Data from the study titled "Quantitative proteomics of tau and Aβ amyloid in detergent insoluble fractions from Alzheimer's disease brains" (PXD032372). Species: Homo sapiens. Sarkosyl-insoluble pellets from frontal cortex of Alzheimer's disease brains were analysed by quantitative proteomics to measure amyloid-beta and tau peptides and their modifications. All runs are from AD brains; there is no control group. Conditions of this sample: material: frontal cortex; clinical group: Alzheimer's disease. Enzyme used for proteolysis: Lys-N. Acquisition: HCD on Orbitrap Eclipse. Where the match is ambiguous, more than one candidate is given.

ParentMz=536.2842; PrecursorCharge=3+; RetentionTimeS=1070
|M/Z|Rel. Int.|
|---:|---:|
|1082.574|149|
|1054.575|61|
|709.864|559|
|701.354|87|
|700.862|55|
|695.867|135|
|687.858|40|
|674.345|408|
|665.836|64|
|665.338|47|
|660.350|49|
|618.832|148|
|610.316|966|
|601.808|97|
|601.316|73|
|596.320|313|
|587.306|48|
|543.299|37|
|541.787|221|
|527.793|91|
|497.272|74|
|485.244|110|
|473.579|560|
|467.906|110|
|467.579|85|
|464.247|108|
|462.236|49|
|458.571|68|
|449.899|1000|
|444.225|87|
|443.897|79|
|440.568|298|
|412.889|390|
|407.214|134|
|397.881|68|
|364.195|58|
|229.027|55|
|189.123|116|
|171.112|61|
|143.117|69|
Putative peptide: KRGSNTTSHLHQAVA (fairly confident, 90%)
Elemental formula: C66H111N25O22
Matched intensity: 44%
Backbone bonds with an ion: 6 of 14
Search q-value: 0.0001
Protein: Cytochrome b-c1 complex subunit 2, mitochondrial (UQCRC2, P22695)
Location: 300-314
Peak annotations:
ion	m/z
y2-H2O	171.112
y2	189.123
b7-H2O^2	364.195
b9^2	485.244
b10^2	541.787
b5	543.299
b11-H2O^2	601.316
b11-NH3^2	601.808
b11^2	610.316
b12-H2O^2	665.338
b12-NH3^2	665.836
b12^2	674.345
b13-H2O^2	700.862
b13-NH3^2	701.354
b13^2	709.864
a10	1054.575
b10	1082.574